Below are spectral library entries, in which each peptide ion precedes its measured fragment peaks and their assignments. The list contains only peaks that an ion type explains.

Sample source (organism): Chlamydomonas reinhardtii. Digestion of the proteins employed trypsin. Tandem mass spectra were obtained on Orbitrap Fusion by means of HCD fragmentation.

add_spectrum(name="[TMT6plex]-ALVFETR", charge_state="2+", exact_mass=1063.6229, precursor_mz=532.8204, MZ=np.array([120.081, 158.093, 175.119, 230.171, 259.141, 276.167, 301.208, 414.291, 513.361, 523.812, 660.432, 761.481, 764.428, 789.473]), i=np.array([49, 12, 60, 59, 12, 100, 18, 27, 48, 9, 35, 14, 28, 81]), label=["immonium F", "y1-NH3+", "y1+", "cleaved tag", "y2-NH3+", "y2+", "b1+", "b2+", "b3+", "precursor-H2O++", "b4+", "a5+", "y6+", "b5+"])
How sure: confident, 99%

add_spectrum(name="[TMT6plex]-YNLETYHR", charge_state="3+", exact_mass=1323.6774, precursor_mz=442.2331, MZ=np.array([102.055, 110.071, 136.076, 156.593, 158.093, 175.119, 230.171, 288.646, 294.168, 295.151, 301.128, 312.178, 344.164, 365.239, 393.234, 402.178, 458.215, 475.242, 479.283, 507.277, 558.278, 559.266, 576.290, 592.367, 603.334, 620.362, 687.322, 705.333, 721.409, 732.375, 749.405, 818.422, 832.440, 850.453]), i=np.array([8, 8, 10, 3, 2, 22, 9, 2, 2, 7, 3, 16, 2, 6, 27, 3, 2, 20, 13, 100, 3, 4, 50, 18, 1, 30, 14, 18, 3, 2, 11, 1, 2, 2]), label=["immonium E", "immonium H", "immonium Y", "y2++", "y1-NH3+", "y1+", "cleaved tag", "y4++", "y2-H2O+", "y2-NH3+", "internal YH", "y2+", "y5-H2O++", "a1+", "b1+", "internal TYH", "y3-NH3+", "y3+", "a2+", "b2+", "y4-H2O+", "y4-NH3+", "y4+", "a3+", "b3-NH3+", "b3+", "y5-H2O+", "y5+", "a4+", "b4-NH3+", "b4+", "y6+", "b5-H2O+", "b5+"])
How sure: confident, 99%

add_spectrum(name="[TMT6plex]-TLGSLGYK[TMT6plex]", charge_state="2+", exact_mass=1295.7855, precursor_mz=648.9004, MZ=np.array([230.170, 303.223, 331.218, 376.276, 416.309, 426.293, 444.302, 501.326, 539.338, 560.365, 570.349, 588.357, 596.362, 639.896, 673.446, 683.433, 701.442, 709.447, 758.463, 796.478, 853.500, 893.530, 921.526, 966.583]), i=np.array([100, 21, 72, 52, 14, 4, 45, 28, 23, 14, 8, 52, 79, 71, 16, 9, 41, 35, 34, 34, 94, 14, 28, 84]), label=["cleaved tag", "a1+", "b1+", "y1+", "a2+", "b2-H2O+", "b2+", "b3+", "y2+", "a4+", "b4-H2O+", "b4+", "y3+", "precursor-H2O++", "a5+", "b5-H2O+", "b5+", "y4+", "b6+", "y5+", "y6+", "a7+", "b7+", "y7+"])
How sure: confident, 99%

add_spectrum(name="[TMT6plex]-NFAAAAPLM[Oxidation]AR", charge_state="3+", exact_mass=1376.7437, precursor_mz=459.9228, MZ=np.array([120.080, 175.119, 230.171, 270.168, 302.168, 344.214, 393.192, 463.289, 491.282, 506.273, 534.323, 539.332, 562.319, 603.329, 610.367, 633.356, 674.368, 676.397, 681.407, 704.393, 745.409, 752.446, 775.433, 816.447]), i=np.array([10, 26, 36, 8, 35, 19, 8, 11, 46, 19, 6, 100, 58, 57, 14, 100, 9, 8, 12, 54, 7, 7, 7, 5]), label=["immonium F", "y1+", "cleaved tag", "y5-CH4SO++", "y5++", "b1+", "y3+", "a2+", "b2+", "y4+", "a3+", "y5-CH4SO+", "b3+", "y5+", "y6-CH4SO+", "b4+", "y6+", "a5+", "y7-CH4SO+", "b5+", "y7+", "y8-CH4SO+", "b6+", "y8+"])
How sure: confident, 99%

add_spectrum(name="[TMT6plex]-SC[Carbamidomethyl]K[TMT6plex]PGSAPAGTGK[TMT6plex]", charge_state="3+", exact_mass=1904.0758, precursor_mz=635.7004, MZ=np.array([141.103, 169.098, 230.171, 317.203, 371.230, 376.277, 380.233, 415.752, 417.750, 433.299, 449.238, 477.233, 494.788, 534.347, 536.302, 538.305, 564.819, 573.823, 591.369, 622.351, 629.700, 657.869, 662.406, 686.380, 714.932, 736.903, 759.460, 794.951, 806.506, 830.497, 834.494, 917.525, 1071.607]), i=np.array([5, 5, 45, 6, 4, 7, 21, 3, 28, 20, 3, 6, 10, 11, 4, 57, 5, 100, 40, 7, 30, 19, 24, 8, 6, 6, 76, 6, 3, 11, 7, 4, 10]), label=["internal AP-CO", "internal AP", "cleaved tag", "b1+", "y6-H2O++", "y1+", "y6++", "y7++", "b3++", "y2+", "a2+", "b2+", "b5++", "y3+", "y10++", "b6++", "b7-H2O++", "b7++", "y4+", "b8++", "precursor-H2O+++", "b9++", "y5+", "b10++", "y11++", "b11++", "y6+", "y12++", "a3+", "y7+", "b3+", "y8+", "y10+"])
How sure: confident, 99%